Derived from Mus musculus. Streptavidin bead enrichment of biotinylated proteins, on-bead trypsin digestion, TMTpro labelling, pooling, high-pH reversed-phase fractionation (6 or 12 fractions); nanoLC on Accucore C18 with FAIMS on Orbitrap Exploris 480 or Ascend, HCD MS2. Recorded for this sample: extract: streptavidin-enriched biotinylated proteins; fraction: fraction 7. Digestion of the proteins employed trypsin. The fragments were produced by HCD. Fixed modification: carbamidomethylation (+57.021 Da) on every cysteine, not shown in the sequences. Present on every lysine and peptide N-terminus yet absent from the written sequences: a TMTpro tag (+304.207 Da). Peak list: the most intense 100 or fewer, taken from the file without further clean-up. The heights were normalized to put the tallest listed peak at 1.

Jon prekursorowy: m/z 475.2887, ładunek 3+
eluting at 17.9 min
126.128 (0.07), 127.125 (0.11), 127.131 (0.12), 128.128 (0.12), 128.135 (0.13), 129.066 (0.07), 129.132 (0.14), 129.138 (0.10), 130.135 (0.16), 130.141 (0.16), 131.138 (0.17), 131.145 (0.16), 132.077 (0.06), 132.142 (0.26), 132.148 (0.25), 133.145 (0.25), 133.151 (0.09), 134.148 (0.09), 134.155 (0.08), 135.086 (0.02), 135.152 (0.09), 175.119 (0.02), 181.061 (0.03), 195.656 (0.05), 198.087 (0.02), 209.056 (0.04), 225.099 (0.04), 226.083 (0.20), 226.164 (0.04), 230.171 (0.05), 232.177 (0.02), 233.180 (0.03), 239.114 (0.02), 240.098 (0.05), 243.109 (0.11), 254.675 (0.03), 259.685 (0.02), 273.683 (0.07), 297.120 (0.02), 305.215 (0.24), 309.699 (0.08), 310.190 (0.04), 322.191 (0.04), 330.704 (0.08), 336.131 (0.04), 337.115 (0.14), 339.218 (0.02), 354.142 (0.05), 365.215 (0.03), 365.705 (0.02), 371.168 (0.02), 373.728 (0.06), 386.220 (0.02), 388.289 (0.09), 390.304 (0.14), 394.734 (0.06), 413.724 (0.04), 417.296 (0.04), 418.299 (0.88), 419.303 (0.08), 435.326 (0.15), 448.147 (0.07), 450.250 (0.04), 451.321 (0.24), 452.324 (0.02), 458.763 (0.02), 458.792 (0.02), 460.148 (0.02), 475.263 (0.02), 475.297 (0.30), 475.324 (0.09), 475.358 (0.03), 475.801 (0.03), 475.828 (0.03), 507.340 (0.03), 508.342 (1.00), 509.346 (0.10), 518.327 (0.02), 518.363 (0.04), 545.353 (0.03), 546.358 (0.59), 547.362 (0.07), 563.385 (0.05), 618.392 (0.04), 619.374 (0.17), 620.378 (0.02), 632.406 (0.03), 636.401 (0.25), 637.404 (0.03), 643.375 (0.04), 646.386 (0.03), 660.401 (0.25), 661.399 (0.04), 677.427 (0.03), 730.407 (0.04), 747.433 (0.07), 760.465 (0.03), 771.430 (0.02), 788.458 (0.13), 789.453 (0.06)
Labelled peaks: [(508.342, "y2+"), (418.299, "b1+"), (546.358, "b2+"), (132.142, "tag reporter"), (636.401, "y3+"), (660.401, "b3+"), (133.145, "tag reporter"), (132.148, "tag reporter"), (305.215, "tag ion"), (451.321, "y1+"), (619.374, "y3-NH3+"), (131.138, "tag reporter"), (130.141, "tag reporter"), (131.145, "tag reporter"), (130.135, "tag reporter"), (129.132, "tag reporter"), (390.304, "a1+"), (788.458, "b4+"), (128.135, "tag reporter"), (127.131, "tag reporter"), (128.128, "tag reporter"), (127.125, "tag reporter"), (243.109, "internal-QN"), (129.138, "tag reporter"), (509.346, "y2+ isotope"), (135.152, "tag reporter"), (133.151, "tag reporter"), (134.148, "tag reporter"), (134.155, "tag reporter"), (419.303, "b1+ isotope"), (126.128, "tag reporter"), (547.362, "b2+ isotope"), (747.433, "y4-NH3+"), (310.190, "y3-NH3++"), (518.363, "a2+"), (661.399, "b3+ isotope"), (618.392, "y3-H2O+"), (643.375, "b3-NH3+"), (226.164, "y1++"), (637.404, "y3+ isotope"), (632.406, "a3+"), (760.465, "a4+"), (254.675, "y2++"), (620.378, "y3-NH3+ isotope"), (452.324, "y1+ isotope"), (771.430, "b4-NH3+"), (371.168, "internal-QNQ")]
Call: LQNQQGK
Match probability: 99%
PTMs: only the fixed ones
Chemical formula: C49[13C]14H108N14[15N]4O18
Precursor mass error: +0.2 ppm
Share of listed intensity explained: 73%
Bonds covered: 6 of 6
Neutral mass: 1422.844 Da
Residues whose order the peaks leave open: none